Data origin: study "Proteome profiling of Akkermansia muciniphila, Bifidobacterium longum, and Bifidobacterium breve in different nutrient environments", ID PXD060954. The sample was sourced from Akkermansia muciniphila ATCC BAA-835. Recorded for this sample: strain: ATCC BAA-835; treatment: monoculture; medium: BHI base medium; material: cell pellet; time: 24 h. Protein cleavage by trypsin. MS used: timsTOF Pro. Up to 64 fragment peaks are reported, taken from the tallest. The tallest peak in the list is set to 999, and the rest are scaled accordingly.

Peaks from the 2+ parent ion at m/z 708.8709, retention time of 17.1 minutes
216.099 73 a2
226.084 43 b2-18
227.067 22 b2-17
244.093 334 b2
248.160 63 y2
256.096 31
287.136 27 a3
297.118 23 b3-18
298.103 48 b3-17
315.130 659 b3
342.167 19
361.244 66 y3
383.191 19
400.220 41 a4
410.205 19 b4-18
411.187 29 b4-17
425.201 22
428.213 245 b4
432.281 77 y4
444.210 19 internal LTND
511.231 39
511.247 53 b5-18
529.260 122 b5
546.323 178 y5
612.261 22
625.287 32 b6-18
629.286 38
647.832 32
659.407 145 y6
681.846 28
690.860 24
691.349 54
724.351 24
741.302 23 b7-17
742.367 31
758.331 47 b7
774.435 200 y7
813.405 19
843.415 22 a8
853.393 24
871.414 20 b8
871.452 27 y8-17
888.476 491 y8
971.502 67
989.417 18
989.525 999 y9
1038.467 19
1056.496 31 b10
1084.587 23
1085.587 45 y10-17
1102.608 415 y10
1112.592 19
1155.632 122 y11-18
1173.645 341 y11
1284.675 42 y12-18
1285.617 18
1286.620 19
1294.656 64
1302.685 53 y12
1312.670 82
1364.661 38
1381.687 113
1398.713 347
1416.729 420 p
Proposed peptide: NEALTNDINALTK
Conf.: very strong, 99%
Mods: none | Molecular formula: C59H101N17O23 | Calculated monoisotopic mass: 1415.7256 Da | Precursor mass error: +1.1 ppm | Intensity explained: 82% | Backbone bonds with an ion: 11 of 12 | Protein: Uncharacterized protein (Amuc_1229, B2URG9) | Position in protein: 63-75 | Species: Akkermansia muciniphila | Stretches of unproven order: T12-K13